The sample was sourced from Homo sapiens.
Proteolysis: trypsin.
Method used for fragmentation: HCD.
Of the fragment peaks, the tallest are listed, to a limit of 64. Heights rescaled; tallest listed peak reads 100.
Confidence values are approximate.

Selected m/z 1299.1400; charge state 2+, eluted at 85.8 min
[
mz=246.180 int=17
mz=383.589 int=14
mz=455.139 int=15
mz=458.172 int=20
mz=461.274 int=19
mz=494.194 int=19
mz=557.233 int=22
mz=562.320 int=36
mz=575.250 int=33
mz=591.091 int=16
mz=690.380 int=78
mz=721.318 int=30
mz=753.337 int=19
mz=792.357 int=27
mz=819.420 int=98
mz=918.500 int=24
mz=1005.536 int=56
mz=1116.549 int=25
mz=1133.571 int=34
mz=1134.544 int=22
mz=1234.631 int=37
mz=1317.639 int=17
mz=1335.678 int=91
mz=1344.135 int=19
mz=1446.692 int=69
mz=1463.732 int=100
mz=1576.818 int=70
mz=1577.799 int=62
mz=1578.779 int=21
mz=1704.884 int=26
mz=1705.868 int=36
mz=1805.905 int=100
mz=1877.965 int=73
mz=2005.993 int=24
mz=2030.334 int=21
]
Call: N(+0.98)GFSSVQATQLQTTQSVEGATGSAVK
Confidence: confident, 98%
Modified residues: deamidation on N1
Elemental formula: C108H177N31O43
Monoisotopic mass: 2596.2617 Da
Precursor error: +1.5 ppm
Backbone bonds with an ion: 16 of 25
Protein match: Ubiquitin-associated protein 2-like (UBAP2L, Q14157)
Protein's organism: Homo sapiens
Neutral mass: 2596.265 Da
Order not fixed by the main ion series: N1-S5, V6-Q7, G19-A20, G22-A24, V25-K26
Fragment assignments: 246.180 y2, 461.274 y5, 562.320 y6, 690.380 y8, 819.420 y9, 918.500 y10, 1005.536 y11, 1133.571 y12, 1234.631 y13, 1335.678 y14, 1463.732 y15, 1576.818 y16, 1704.884 y17, 1805.905 y18, 494.194 b5, 721.318 b7, 792.357 b8, 1134.544 b11, 575.250 b6-H2O, 1116.549 b11-H2O, 1446.692 b14-H2O